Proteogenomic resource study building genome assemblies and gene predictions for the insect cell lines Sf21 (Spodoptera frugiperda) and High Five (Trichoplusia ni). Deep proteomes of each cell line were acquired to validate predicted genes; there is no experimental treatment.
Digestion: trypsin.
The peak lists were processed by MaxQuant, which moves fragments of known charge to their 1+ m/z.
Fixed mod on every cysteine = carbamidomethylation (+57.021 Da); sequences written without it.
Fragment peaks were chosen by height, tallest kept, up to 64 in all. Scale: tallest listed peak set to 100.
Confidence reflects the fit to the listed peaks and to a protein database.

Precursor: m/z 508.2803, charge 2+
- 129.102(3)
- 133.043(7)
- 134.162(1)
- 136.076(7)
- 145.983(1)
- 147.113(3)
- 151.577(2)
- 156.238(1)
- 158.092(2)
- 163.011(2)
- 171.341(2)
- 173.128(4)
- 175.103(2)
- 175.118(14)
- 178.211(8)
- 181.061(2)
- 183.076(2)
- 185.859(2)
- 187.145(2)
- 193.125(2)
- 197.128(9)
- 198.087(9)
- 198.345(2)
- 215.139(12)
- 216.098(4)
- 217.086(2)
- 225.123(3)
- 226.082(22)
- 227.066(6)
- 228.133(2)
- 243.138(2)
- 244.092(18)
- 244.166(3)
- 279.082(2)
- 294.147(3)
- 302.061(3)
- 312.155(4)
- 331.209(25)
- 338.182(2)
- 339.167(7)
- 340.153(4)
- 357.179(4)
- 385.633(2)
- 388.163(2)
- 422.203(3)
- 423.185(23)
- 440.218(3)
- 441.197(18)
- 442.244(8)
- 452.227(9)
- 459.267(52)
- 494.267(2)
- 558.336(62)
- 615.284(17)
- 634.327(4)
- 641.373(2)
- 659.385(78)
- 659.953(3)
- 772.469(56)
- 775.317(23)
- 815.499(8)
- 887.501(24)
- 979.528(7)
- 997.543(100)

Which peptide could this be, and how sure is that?
QDLTVQGVR, probability 0.99

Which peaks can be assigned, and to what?
158.09 [y1-NH3]; 175.12 [y1]; 187.15 [LT-CO internal]; 197.13 [LT-H2O internal]; 215.14 [LT internal]; 216.10 [a2]; 226.08 [b2-H2O]; 227.07 [b2-NH3]; 228.13 [VQ internal]; 244.09 [b2]; 331.21 [y3]; 339.17 [b3-H2O]; 340.15 [b3-NH3]; 357.18 [b3]; 440.22 [b4-H2O]; 441.20 [b4-NH3]; 442.24 [y4-NH3]; 459.27 [y4]; 558.34 [y5]; 641.37 [y6-H2O]; 659.39 [y6]; 772.47 [y7]; 887.50 [y8]

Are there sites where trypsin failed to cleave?
No missed cleavages.

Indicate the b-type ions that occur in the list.
b2 and b3.

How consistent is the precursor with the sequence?
The computed m/z is 508.2802; the error is therefore +0.2 ppm.

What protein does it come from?
Leukocyte receptor cluster member 8 homolog (LOC113495723, A0A7E5VQ66, Trichoplusia ni), residues 532 to 540.